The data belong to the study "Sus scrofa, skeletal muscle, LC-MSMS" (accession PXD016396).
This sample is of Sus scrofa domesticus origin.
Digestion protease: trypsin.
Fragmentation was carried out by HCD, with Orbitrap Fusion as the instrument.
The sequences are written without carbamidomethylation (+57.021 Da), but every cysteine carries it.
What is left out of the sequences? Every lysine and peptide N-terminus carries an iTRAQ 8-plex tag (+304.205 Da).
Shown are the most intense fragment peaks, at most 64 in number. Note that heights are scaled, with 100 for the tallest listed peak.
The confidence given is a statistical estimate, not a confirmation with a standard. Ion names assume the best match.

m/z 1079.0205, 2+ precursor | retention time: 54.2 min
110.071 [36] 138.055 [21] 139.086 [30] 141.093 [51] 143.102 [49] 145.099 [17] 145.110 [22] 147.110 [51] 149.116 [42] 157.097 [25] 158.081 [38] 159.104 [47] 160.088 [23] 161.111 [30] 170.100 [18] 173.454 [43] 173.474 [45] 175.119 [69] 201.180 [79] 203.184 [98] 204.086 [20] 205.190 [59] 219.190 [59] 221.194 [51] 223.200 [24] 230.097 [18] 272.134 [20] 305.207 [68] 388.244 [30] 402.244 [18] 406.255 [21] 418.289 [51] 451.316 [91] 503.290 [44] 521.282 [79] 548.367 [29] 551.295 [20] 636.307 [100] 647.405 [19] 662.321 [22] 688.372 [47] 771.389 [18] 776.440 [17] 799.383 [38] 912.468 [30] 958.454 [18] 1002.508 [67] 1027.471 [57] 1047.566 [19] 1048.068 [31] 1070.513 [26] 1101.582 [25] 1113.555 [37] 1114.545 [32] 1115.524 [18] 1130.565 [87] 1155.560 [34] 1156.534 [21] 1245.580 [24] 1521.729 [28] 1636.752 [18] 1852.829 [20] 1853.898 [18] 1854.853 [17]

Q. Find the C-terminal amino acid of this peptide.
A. Arginine (R)

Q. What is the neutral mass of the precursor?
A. 2156.026 Da, obtained as 2 × (m/z − 1.00728).

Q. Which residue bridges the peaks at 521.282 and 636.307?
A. Gap 115.025: aspartate (D), residue mass 115.027.

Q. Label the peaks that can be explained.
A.
y1: 175.119
y3: 402.244
y4: 503.290
y8: 1002.508
y9: 1130.565
y10: 1245.580
y12: 1521.729
y13: 1636.752
b1: 406.255
b2: 521.282
b3: 636.307
b4: 799.383
b5: 912.468
b6: 1027.471
b7: 1155.560
y2-NH3: 272.134
y9-NH3: 1113.555
parent-NH3(2+): 1070.513

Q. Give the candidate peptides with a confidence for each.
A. TDDYLDQPCLETINR
How sure: 0.99
Alternative assignments: nothing close